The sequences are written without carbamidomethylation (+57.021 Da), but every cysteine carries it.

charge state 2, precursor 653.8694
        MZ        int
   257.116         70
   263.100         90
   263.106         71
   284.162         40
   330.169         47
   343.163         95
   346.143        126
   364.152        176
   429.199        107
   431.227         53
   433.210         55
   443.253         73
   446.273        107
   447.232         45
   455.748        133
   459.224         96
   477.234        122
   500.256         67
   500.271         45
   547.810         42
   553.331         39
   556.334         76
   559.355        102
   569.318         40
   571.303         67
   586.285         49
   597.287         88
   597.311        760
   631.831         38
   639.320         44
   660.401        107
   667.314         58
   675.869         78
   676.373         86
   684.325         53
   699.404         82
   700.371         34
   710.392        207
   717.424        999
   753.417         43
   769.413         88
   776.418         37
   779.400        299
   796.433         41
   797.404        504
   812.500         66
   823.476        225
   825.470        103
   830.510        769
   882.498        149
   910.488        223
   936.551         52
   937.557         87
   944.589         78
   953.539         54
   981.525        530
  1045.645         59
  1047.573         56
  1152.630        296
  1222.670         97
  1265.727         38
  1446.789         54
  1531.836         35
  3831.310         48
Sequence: FDTILGTLLGTR
ID confidence: almost certain
Modified residues: none; Elemental formula: C59H99N15O18; Calculated mass: 1305.7293 Da; Error: -3.8 ppm; Intensity explained: 34%; Bonds covered: 7 of 11; Measured neutral mass: 1305.724 Da; Residues whose order the peaks leave open: F1-D2, L9-R12
Ions assigned:
263.10  b2
346.14  b3-H2O
364.15  b3
443.25  internal DTIL
446.27  y4
459.22  b4-H2O
477.23  b4
559.36  y5
660.40  y6
699.40  y7-H2O
717.42  y7
812.50  y8-H2O
830.51  y8

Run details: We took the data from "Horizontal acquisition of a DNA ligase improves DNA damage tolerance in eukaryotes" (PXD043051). The sample was taken from Adineta vaga. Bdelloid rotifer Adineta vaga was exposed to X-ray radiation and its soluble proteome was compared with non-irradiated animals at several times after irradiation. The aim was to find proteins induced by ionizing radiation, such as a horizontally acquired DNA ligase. The protease used was trypsin. Spectrometer: timsTOF Pro.